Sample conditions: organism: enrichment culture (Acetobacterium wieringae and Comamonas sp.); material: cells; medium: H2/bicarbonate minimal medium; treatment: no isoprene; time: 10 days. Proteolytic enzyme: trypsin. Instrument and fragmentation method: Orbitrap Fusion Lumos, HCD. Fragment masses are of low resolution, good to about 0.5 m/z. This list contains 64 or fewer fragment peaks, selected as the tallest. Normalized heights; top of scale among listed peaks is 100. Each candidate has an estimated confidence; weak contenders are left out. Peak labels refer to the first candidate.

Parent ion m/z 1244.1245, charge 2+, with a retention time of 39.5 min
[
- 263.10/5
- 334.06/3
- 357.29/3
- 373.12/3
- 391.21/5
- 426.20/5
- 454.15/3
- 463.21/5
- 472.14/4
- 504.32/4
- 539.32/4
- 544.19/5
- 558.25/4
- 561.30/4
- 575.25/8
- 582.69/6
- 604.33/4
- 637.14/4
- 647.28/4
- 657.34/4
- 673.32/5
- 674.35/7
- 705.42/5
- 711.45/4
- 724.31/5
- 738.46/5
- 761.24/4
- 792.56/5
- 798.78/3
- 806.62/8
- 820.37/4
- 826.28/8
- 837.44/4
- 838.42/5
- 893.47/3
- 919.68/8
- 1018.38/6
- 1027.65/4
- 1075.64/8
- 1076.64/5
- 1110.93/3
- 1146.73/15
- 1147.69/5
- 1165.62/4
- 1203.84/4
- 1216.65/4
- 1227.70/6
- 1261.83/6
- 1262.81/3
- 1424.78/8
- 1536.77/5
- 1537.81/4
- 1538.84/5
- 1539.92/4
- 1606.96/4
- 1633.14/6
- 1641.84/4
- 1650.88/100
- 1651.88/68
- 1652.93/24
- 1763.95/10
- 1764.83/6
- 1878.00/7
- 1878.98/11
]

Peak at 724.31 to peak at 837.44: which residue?
A gap of 113.13 fits leucine or isoleucine (L/I), residue mass 113.08.

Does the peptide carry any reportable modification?
No, none.

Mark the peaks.
1650.88 y16, 1651.88 y16 iso1, 1146.73 y12, 1763.95 y17, 1075.64 y11, 919.68 y9, 1424.78 y14, 806.62 y8, 1878.00 y18, 1261.83 y13, 1076.64 y11 iso1, 463.21 b4, 1147.69 y12 iso1, 1536.77 y15-NH3, 724.31 b6, 705.42 y7, 263.10 b2, 820.37 b7-NH3, 837.44 b7, 604.33 y6, 1537.81 y15-NH3 iso1, 1262.81 y13 iso1

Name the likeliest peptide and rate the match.
YVAEFNLPEYDAGVLTTTGVTAR
Estimated probability: 99%

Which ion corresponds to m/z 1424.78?
Ion: y14. m/z: 1424.78. Corresponds to the last 14 residues (YDAGVLTTTGVTAR), charge 1+.